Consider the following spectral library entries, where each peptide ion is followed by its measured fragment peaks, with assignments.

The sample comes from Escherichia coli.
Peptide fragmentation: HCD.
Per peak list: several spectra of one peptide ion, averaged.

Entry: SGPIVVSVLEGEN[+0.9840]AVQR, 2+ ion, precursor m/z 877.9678
```text
101.071 [15] [immonium Q]
110.071 [29]
120.081 [96]
129.102 [29]
130.087 [12]
136.076 [34]
143.118 [10]
147.113 [25]
155.082 [11]
158.092 [12] [y1-NH3+]
172.072 [10]
175.087 [27]
175.119 [83] [y1+]
183.150 [57]
185.129 [9]
187.145 [9]
197.129 [12]
201.124 [16]
203.068 [11]
211.144 [21]
215.139 [31]
228.134 [9]
235.106 [11]
239.114 [9]
242.114 [46] [b3+]
243.134 [32]
260.197 [13]
263.103 [24]
268.165 [11] [GPI internal]
286.149 [9] [y2-NH3+]
287.099 [24]
310.214 [12] [PIV internal]
327.203 [54] [a4+]
337.187 [10] [b4-H2O+]
350.133 [13]
355.198 [26] [b4+]
372.193 [12]
373.280 [9]
376.189 [17]
401.285 [9]
409.245 [11]
426.274 [16] [a5+]
436.256 [10] [b5-H2O+]
454.268 [18] [b5+]
473.283 [100] [y4+]
487.221 [19]
505.230 [35]
588.312 [26] [y5+]
590.323 [10]
618.316 [10]
774.373 [23] [y7+]
803.443 [11]
829.451 [10]
845.886 [19]
903.418 [20] [y8+]
916.525 [12]
944.476 [9]
1016.502 [33] [y9+]
1063.483 [10]
1115.572 [15] [y10+]
1172.642 [10]
1202.607 [45] [y11+]
1301.674 [45] [y12+]
1400.748 [20] [y13+]
```
Est. probability: 99%

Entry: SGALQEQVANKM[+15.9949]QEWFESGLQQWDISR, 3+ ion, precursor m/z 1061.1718
```text
117.951 [18]
117.960 [12]
120.081 [25] [immonium F]
129.103 [17]
134.994 [18]
136.076 [23]
145.061 [16] [b2+]
159.092 [25] [immonium W]
162.264 [13]
171.047 [12]
175.120 [29] [y1+]
216.098 [67] [b3+]
246.156 [13]
262.152 [63] [y2+]
303.444 [92]
329.185 [33] [b4+]
352.692 [14]
375.237 [47] [y3+]
472.250 [15] [y4-H2O+]
490.263 [70] [y4+]
551.260 [26]
563.256 [14]
586.288 [36] [b6+]
637.316 [14] [b12++]
676.344 [64] [y5+]
714.346 [16] [b7+]
718.320 [14]
719.351 [73]
720.383 [14]
723.378 [15]
725.358 [15]
736.284 [14]
757.355 [22] [b14-NH3++]
765.864 [36] [b14++]
766.376 [37] [b14++ 13C]
783.346 [16]
795.391 [16] [b8-H2O+]
804.395 [64] [y6+]
813.417 [56] [b8+]
858.896 [19] [b15++]
859.415 [26]
884.449 [22] [b9+]
897.518 [15]
915.447 [45] [y7-NH3+]
932.453 [100] [y7+]
933.470 [51] [y7+ 13C]
980.459 [17] [b10-H2O+]
1043.558 [25]
1045.552 [31] [y8+]
1049.527 [18]
1053.046 [29]
1056.473 [39]
1102.560 [92] [y9+]
1155.548 [19]
1185.072 [32] [y19++]
1189.586 [97] [y10+]
1193.622 [21]
1194.595 [19]
1235.592 [17]
1273.625 [19] [b12+]
1318.629 [66] [y11+]
1319.661 [43]
1465.717 [79] [y12+]
1652.797 [21] [b15-CH4SO+]
```
Est. probability: 99%

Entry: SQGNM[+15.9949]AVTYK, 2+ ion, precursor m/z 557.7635
```text
101.071 [12] [immonium Q]
102.055 [17]
105.066 [86]
110.071 [66]
112.076 [10]
112.087 [10]
120.081 [26]
129.066 [13]
129.102 [74] [y1-H2O+]
130.087 [46] [y1-NH3+]
136.062 [43]
136.076 [32] [immonium Y]
143.118 [11]
146.027 [12]
147.113 [100] [y1+]
157.098 [19]
158.092 [25]
159.077 [10]
162.022 [10]
164.036 [14]
167.082 [12]
169.098 [11]
171.113 [11]
173.093 [12]
175.119 [73]
181.061 [38]
182.081 [10]
183.150 [10]
185.092 [17]
198.088 [11] [b2-H2O+]
199.072 [15] [b2-NH3+]
201.087 [11]
201.124 [10]
213.087 [16]
216.098 [66] [b2+]
221.095 [12]
229.094 [10]
237.123 [19]
244.166 [16]
249.090 [19]
254.150 [12]
255.110 [11] [b3-H2O+]
259.140 [21]
262.140 [24]
294.182 [11]
310.176 [34] [y2+]
319.107 [19] [GNM[+15.9949] internal]
334.111 [10]
383.198 [14]
390.145 [16] [GNM[+15.9949]A internal]
409.210 [15]
411.224 [51] [y3+]
430.139 [13]
476.254 [12]
510.292 [18] [y4+]
580.275 [13]
581.331 [18] [y5+]
637.292 [30]
702.383 [11]
738.342 [25]
835.429 [29] [y8-CH4SO+]
849.378 [9]
867.389 [11]
899.440 [12]
```
Est. probability: 99%